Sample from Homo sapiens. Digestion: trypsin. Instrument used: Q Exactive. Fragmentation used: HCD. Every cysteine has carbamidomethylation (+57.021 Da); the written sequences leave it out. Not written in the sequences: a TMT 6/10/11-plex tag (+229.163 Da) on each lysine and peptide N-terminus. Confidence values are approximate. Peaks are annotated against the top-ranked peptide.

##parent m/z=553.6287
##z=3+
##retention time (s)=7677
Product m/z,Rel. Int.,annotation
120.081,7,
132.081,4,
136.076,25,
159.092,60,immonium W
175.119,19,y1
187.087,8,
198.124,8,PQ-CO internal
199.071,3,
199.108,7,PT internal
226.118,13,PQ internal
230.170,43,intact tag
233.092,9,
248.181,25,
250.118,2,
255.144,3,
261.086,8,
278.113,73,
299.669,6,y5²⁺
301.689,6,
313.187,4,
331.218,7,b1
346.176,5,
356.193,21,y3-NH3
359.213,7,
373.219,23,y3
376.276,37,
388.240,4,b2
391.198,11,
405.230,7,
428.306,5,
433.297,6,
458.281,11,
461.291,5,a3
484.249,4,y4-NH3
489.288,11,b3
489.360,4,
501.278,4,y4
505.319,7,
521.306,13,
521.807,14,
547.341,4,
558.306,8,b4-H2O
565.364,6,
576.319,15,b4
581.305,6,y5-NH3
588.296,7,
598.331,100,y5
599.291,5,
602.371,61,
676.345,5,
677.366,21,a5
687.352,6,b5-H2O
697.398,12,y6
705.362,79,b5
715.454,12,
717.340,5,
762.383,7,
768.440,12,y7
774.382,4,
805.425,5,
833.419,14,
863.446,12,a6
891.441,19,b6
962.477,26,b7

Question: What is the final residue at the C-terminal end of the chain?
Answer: R, that is, arginine.

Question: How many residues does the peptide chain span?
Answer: A total of 13 residues.

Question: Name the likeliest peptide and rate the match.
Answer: TGTSEWAVPQPTR
How sure: 0.99

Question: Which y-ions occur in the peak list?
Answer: y1, y3, y4, y5, y6 and y7.

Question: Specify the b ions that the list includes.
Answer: b1, b2, b3, b4, b5, b6 and b7.

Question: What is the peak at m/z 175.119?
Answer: What appears at m/z 175.119 is y1, namely the last residue (R), charge 1+.

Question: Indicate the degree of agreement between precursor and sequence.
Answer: The error is +1.0 ppm relative to the theoretical m/z of 553.6282.